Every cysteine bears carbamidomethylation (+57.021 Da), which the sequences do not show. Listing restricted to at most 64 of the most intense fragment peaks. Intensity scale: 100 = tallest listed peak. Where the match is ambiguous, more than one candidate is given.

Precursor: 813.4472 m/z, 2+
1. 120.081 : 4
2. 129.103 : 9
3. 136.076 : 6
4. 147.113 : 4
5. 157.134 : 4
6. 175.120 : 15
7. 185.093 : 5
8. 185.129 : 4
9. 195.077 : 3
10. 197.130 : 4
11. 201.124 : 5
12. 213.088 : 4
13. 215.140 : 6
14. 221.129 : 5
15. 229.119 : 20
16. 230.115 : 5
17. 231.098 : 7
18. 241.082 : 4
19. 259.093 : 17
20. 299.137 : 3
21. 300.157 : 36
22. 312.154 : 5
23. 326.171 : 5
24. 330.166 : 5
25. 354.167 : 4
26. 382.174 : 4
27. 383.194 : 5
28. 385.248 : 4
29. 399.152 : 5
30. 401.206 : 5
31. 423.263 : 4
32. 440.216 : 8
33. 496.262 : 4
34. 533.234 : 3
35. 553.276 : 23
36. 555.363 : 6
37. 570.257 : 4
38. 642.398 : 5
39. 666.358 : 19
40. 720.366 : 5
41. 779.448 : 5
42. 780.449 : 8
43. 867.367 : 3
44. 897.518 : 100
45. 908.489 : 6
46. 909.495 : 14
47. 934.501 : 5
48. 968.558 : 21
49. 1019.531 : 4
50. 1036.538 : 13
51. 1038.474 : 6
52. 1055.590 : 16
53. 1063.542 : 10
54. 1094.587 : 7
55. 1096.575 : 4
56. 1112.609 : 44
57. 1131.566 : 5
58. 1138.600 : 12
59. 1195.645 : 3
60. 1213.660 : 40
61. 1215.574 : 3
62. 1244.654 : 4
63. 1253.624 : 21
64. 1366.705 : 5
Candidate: LDALTGSAPSASPLGLR, probability 99%
Modifications: none | Molecular formula: C70H120N20O24 | Precursor mass error: +0.9 ppm | Explained intensity: 53% | Bond coverage: 10 of 16 | Protein: Diaminopimelate decarboxylase (lysA3, A0ABY3ZA96) | Protein positions: 140-156 | Precursor neutral mass: 1624.880 Da
Fragment matches:
y9 897.518
y12 1112.609
y13 1213.660
b3 300.157
y10 968.558
b2 229.119
y11 1055.590
y1 175.120
int PSASP 440.216
y5 555.363
int LT 215.140
int DALT 401.206
y6 642.398
a2 201.124
int PS 185.093
int LT-H2O 197.130
int AL 185.129
int AL-CO 157.134
y13-H2O 1195.645

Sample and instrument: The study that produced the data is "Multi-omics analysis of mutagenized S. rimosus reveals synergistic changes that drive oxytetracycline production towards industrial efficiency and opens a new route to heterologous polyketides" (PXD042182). The sample material stems from Streptomyces rimosus subsp. rimosus. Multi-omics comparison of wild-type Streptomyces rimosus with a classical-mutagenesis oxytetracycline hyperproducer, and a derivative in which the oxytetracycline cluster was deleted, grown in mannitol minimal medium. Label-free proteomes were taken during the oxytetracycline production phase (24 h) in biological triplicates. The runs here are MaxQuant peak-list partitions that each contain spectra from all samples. For digestion, trypsin was used. Acquired on Q Exactive HF. Multiply charged fragments may be listed at their singly charged m/z, since the data were charge-deconvoluted.